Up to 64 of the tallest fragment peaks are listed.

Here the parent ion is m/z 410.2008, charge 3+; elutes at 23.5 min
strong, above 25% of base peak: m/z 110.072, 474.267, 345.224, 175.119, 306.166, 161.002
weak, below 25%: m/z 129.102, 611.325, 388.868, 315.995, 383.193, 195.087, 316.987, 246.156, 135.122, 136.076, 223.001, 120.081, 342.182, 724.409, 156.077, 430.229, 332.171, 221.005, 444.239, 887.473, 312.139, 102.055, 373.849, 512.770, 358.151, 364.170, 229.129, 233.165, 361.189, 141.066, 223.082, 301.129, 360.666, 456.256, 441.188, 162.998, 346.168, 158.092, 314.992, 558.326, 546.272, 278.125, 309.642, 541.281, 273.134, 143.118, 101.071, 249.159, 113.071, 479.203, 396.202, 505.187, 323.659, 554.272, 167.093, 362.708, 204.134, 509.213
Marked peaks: 102.055 [imm E], 110.072 [imm H], 136.076 [imm Y], 141.066 [b2-64], 158.092 [y1-17], 167.093 [internal GH-28], 175.119 [y1], 195.087 [internal GH], 229.129 [y2-17], 246.156 [y2], 273.134 [internal HY-28], 278.125 [b3-64], 301.129 [internal HY], 306.166 [y5^2], 309.642 [b5^2], 342.182 [y8^3], 345.224 [y3], 358.151 [internal GHY], 361.189 [y9^3], 362.708 [y6^2], 388.868 [p-64^3], 441.188 [b4-64], 444.239 [y7^2], 456.256 [y4-18], 474.267 [y4], 505.187 [b4], 512.770 [y8^2], 541.281 [y9^2], 554.272 [b5-64], 611.325 [y5], 724.409 [y6], 887.473 [y7]
Proposed peptides:
* M[Oxidation]GHYLHEVAR - very high
Mods: oxidation on M1; Elemental formula: C53H81N17O15S; Bonds covered: 9 of 9; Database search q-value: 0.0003; Protein match: Albumin (Alb, P07724); Protein positions: 159-168; Organism: Mus musculus; Observed mass: 1227.581 Da

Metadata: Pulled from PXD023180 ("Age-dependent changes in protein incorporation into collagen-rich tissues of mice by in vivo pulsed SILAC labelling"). The specimen is from Mus musculus. Conditions of this sample: treatment: pulsed SILAC heavy lysine diet. Proteins were digested with trypsin. Dissociation method: HCD.